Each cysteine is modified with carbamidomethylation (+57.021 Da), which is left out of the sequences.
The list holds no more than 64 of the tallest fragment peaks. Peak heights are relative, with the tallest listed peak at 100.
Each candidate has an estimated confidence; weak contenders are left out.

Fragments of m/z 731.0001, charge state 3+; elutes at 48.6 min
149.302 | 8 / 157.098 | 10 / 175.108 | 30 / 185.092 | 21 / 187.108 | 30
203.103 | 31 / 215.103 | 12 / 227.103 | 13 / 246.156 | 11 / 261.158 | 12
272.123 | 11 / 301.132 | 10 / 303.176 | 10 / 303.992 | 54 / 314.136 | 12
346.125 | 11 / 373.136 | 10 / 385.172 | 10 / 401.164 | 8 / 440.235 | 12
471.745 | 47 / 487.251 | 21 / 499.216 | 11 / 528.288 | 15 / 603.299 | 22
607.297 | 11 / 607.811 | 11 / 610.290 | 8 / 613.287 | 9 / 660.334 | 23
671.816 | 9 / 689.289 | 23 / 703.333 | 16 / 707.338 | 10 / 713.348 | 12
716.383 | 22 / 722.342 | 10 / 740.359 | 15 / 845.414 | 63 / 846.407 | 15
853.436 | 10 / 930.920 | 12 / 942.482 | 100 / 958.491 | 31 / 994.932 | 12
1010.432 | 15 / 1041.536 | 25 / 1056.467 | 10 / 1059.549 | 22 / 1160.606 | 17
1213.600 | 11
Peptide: TTEDTTEAEGDVPELYHQR - near certain
Elemental formula: C91H139N25O38; Calculated mass: 2189.9713 Da; Bond coverage: 11 of 18; Neutral mass: 2189.978 Da
Peaks accounted for: 303.176 (y2); 440.235 (y3); 603.299 (y4); 716.383 (y5); 845.414 (y6); 942.482 (y7); 471.745 (y7++); 1041.536 (y8); 1213.600 (y10); 607.297 (y10++); 671.816 (y11++); 707.338 (y12++); 994.932 (y17++); 203.103 (b2); 185.092 (b2-H2O); 314.136 (b3-H2O); 175.108 (a2); 187.108 (int(DV-CO)); 215.103 (int(DV)); 227.103 (int(PE)); 272.123 (int(GDV)); 346.125 (int(TED)); 373.136 (int(AEGD)); 401.164 (int(EGDV))

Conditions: The sample is from Bos taurus. Sample conditions: material: hypothalamic arcuate nucleus. Digested with trypsin. MS2 spectra: HCD, acquired on Q Exactive HF.